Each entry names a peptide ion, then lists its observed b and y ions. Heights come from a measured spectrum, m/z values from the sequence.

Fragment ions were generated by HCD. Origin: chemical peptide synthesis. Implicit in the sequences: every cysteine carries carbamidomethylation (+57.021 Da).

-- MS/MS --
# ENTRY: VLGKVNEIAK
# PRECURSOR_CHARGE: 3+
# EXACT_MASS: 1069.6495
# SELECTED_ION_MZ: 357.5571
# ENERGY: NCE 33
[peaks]
mz = 147.113 ab = 63 annotation = y1
mz = 213.160 ab = 7 annotation = b2
mz = 218.150 ab = 61 annotation = y2
mz = 331.234 ab = 25 annotation = y3
mz = 398.276 ab = 14 annotation = b4
mz = 401.245 ab = 19 annotation = y7++
mz = 429.756 ab = 36 annotation = y8++
mz = 460.277 ab = 13 annotation = y4
mz = 486.298 ab = 13 annotation = y9++
mz = 574.320 ab = 57 annotation = y5
mz = 673.388 ab = 100 annotation = y6
mz = 740.430 ab = 2 annotation = b7
mz = 801.483 ab = 7 annotation = y7
mz = 858.504 ab = 26 annotation = y8

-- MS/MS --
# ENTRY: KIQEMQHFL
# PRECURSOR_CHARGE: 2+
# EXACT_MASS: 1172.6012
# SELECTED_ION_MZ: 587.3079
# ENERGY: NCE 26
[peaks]
mz = 132.102 ab = 1 annotation = y1
mz = 242.186 ab = 7 annotation = b2
mz = 279.170 ab = 29 annotation = y2
mz = 370.245 ab = 5 annotation = b3
mz = 416.229 ab = 21 annotation = y3
mz = 448.226 ab = 100 annotation = b7++
mz = 466.718 ab = 2 annotation = y7++
mz = 499.287 ab = 3 annotation = b4
mz = 521.761 ab = 77 annotation = b8++
mz = 523.260 ab = 2 annotation = y8++
mz = 544.288 ab = 4 annotation = y4
mz = 630.328 ab = 6 annotation = b5
mz = 675.328 ab = 10 annotation = y5
mz = 758.387 ab = 33 annotation = b6
mz = 804.371 ab = 14 annotation = y6
mz = 895.445 ab = 46 annotation = b7
mz = 932.429 ab = 34 annotation = y7
mz = 1045.514 ab = 24 annotation = y8

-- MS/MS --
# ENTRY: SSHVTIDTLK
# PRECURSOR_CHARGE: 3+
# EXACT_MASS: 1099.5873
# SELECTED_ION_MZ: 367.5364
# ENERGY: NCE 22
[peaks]
mz = 147.113 ab = 18 annotation = y1
mz = 175.071 ab = 1 annotation = b2
mz = 181.126 ab = 2 annotation = y3++
mz = 238.639 ab = 4 annotation = y4++
mz = 256.627 ab = 10 annotation = b5++
mz = 260.197 ab = 14 annotation = y2
mz = 295.181 ab = 4 annotation = y5++
mz = 312.130 ab = 12 annotation = b3
mz = 313.169 ab = 2 annotation = b6++
mz = 345.705 ab = 1 annotation = y6++
mz = 361.245 ab = 27 annotation = y3
mz = 370.682 ab = 4 annotation = b7++
mz = 411.199 ab = 12 annotation = b4
mz = 463.769 ab = 5 annotation = y8++
mz = 476.271 ab = 100 annotation = y4
mz = 507.285 ab = 27 annotation = y9++
mz = 512.246 ab = 63 annotation = b5
mz = 589.356 ab = 18 annotation = y5
mz = 625.330 ab = 3 annotation = b6
mz = 690.403 ab = 6 annotation = y6
mz = 740.357 ab = 2 annotation = b7
mz = 789.472 ab = 4 annotation = y7

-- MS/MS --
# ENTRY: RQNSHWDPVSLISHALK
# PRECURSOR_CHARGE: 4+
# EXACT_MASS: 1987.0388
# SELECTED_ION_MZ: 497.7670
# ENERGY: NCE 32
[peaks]
mz = 147.113 ab = 20 annotation = y1
mz = 260.197 ab = 6 annotation = y2
mz = 278.166 ab = 5 annotation = y5++
mz = 285.167 ab = 1 annotation = b2
mz = 312.154 ab = 9 annotation = b5++
mz = 331.234 ab = 8 annotation = y3
mz = 334.708 ab = 8 annotation = y6++
mz = 391.250 ab = 1 annotation = y7++
mz = 403.192 ab = 2 annotation = b10+++
mz = 405.194 ab = 6 annotation = b6++
mz = 434.766 ab = 1 annotation = y8++
mz = 462.707 ab = 100 annotation = b7++
mz = 468.293 ab = 10 annotation = y4
mz = 486.242 ab = 8 annotation = b4
mz = 511.234 ab = 44 annotation = b8++
mz = 532.827 ab = 7 annotation = y10++
mz = 553.278 ab = 3 annotation = b14+++
mz = 555.325 ab = 45 annotation = y5
mz = 560.768 ab = 21 annotation = b9++
mz = 576.957 ab = 2 annotation = b15+++
mz = 590.340 ab = 1 annotation = y11++
mz = 604.284 ab = 24 annotation = b10++
mz = 623.301 ab = 16 annotation = b5
mz = 660.826 ab = 6 annotation = b11++
mz = 668.409 ab = 29 annotation = y6
mz = 760.884 ab = 3 annotation = b13++
mz = 781.493 ab = 5 annotation = y7
mz = 809.380 ab = 6 annotation = b6
mz = 868.525 ab = 17 annotation = y8
mz = 924.407 ab = 20 annotation = b7

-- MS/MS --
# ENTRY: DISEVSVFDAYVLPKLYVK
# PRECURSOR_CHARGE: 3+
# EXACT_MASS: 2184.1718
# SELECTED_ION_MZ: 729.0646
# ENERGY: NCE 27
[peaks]
mz = 147.113 ab = 8 annotation = y1
mz = 229.118 ab = 45 annotation = b2
mz = 246.181 ab = 2 annotation = y2
mz = 316.150 ab = 19 annotation = b3
mz = 445.193 ab = 12 annotation = b4
mz = 544.261 ab = 6 annotation = b5
mz = 597.368 ab = 2 annotation = y10++
mz = 631.293 ab = 2 annotation = b6
mz = 654.882 ab = 2 annotation = y11++
mz = 728.416 ab = 25 annotation = y12++
mz = 747.476 ab = 25 annotation = y6
mz = 777.950 ab = 18 annotation = y13++
mz = 821.466 ab = 73 annotation = y14++
mz = 860.560 ab = 19 annotation = y7
mz = 871.000 ab = 41 annotation = y15++
mz = 935.522 ab = 16 annotation = y16++
mz = 959.629 ab = 15 annotation = y8
mz = 970.506 ab = 2 annotation = b17++
mz = 979.038 ab = 100 annotation = y17++
mz = 1122.692 ab = 13 annotation = y9
mz = 1193.729 ab = 8 annotation = y10
mz = 1308.756 ab = 10 annotation = y11
mz = 1455.825 ab = 11 annotation = y12

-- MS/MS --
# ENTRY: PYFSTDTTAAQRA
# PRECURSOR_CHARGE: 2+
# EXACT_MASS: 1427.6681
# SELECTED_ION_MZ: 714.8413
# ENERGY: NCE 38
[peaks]
mz = 246.156 ab = 6 annotation = y2
mz = 261.123 ab = 100 annotation = b2
mz = 374.215 ab = 8 annotation = y3
mz = 408.192 ab = 12 annotation = b3
mz = 445.252 ab = 14 annotation = y4
mz = 495.224 ab = 4 annotation = b4
mz = 516.289 ab = 13 annotation = y5
mz = 617.337 ab = 17 annotation = y6
mz = 711.298 ab = 1 annotation = b6
mz = 718.384 ab = 63 annotation = y7
mz = 833.411 ab = 24 annotation = y8
mz = 934.459 ab = 26 annotation = y9
mz = 1021.491 ab = 61 annotation = y10
mz = 1168.559 ab = 60 annotation = y11
mz = 1331.623 ab = 20 annotation = y12